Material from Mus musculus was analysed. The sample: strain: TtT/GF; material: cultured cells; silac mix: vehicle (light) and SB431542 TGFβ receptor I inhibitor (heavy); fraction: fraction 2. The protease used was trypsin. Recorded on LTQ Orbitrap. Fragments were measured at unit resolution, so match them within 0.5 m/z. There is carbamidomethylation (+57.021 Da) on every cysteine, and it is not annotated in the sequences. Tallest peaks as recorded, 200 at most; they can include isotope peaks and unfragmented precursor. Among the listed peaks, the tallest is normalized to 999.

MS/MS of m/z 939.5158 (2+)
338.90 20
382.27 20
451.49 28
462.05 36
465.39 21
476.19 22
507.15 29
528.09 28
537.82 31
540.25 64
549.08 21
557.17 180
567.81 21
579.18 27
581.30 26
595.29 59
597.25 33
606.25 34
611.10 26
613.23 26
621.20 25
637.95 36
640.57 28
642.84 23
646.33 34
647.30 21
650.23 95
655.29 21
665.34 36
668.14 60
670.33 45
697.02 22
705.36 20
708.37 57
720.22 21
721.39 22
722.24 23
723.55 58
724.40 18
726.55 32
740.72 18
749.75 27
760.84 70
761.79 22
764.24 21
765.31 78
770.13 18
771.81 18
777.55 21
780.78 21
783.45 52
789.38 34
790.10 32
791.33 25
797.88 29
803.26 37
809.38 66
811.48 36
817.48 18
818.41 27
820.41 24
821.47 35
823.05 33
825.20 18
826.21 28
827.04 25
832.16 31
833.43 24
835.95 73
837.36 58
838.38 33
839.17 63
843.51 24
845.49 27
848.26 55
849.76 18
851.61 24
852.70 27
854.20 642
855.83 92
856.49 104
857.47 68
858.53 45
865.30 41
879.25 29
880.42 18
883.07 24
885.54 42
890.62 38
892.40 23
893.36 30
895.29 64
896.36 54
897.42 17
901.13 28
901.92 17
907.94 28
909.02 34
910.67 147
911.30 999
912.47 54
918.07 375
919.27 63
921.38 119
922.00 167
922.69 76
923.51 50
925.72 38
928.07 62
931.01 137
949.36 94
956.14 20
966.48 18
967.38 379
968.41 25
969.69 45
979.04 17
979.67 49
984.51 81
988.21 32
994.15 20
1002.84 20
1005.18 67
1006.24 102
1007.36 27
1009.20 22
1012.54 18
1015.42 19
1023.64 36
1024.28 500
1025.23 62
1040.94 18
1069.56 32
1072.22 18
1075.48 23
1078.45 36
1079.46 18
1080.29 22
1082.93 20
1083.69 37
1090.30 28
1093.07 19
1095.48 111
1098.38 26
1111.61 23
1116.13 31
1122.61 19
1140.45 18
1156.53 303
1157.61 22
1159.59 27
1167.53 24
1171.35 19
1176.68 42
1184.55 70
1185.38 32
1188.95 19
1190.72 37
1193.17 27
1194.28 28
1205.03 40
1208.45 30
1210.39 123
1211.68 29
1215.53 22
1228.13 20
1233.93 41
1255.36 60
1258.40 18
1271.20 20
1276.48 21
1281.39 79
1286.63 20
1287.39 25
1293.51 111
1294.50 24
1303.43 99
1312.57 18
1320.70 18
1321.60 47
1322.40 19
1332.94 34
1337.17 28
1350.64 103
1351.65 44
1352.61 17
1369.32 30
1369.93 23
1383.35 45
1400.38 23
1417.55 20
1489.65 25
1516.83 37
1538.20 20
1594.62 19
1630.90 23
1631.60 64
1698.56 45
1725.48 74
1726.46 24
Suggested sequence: ELLQLADALGPSICMLK[Label:13C(6)], probability 0.99
Calculated monoisotopic mass: 1877.0098 Da | Precursor error: +3.9 ppm | Matched intensity: 35% | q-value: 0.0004 | Protein's organism: Mus musculus | Order taken from the database: E1-L5, G10-S12, C14-K17
Fragment assignments: y4 (557.17), y8 (911.30), y9 (1024.28), y10 (1095.48), y11 (1210.39), y12 (1281.39), b6 (668.14), b9 (967.38), b12 (1208.45), b13 (1321.60), b5-H2O (579.18), b6-H2O (650.23), b9-H2O (949.36), b13-H2O (1303.43), a13 (1293.51), y7 or b8 (854.20), b10-H2O or y9-H2O (1006.24), y8 M+1 (912.47), b9 M+1 (968.41), y9 M+1 (1025.23), b13 M+1 (1322.40)